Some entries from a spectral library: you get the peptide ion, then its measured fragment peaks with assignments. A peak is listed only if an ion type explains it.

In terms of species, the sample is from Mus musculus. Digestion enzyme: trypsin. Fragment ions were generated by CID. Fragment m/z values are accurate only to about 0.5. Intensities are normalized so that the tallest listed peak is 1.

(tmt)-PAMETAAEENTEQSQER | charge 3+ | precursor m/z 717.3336
304.22, 0.104 (y2)
415.73, 0.104 (b6^2)
432.14, 0.134 (y3)
433.15, 0.037 (y3 iso1)
451.41, 0.197 (b7^2)
496.35, 0.076 (y8^2)
515.88, 0.218 (b8^2)
519.21, 0.433 (y4)
520.34, 0.067 (y4 iso1)
580.36, 0.209 (b9^2)
647.21, 0.197 (y5)
648.23, 0.044 (y5 iso1)
658.30, 0.042 (b4)
688.00, 0.622 (b11^2)
711.44, 1.000 (prec-18^3)
743.57, 0.486 (b12-18^2)
752.45, 0.207 (b12^2)
776.14, 0.147 (y6)
777.18, 0.054 (y6 iso1)
816.56, 0.155 (b13^2)
830.37, 0.135 (b6)
831.32, 0.080 (b6 iso1)
860.35, 0.312 (b14^2 or y7-17)
988.68, 0.287 (b16^2)
991.41, 0.109 (y8)
992.47, 0.037 (y8 iso1)
1159.35, 0.073 (b9)
P(correct): 99%

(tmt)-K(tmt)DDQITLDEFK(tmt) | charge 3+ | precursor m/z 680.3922
351.74, 0.168 (b2^2)
376.15, 0.170 (y1)
409.26, 0.610 (b3^2)
473.28, 0.173 (b4^2)
523.22, 0.170 (y2)
529.67, 0.312 (b5^2)
571.41, 0.266 (b6-18^2)
580.47, 0.192 (b6^2)
636.72, 1.000 (b7^2)
652.21, 0.268 (y3)
653.22, 0.124 (y3 iso1)
694.30, 0.590 (b8^2)
758.86, 0.289 (b9^2)
767.26, 0.167 (y4)
832.34, 0.207 (b10^2)
P(correct): 99%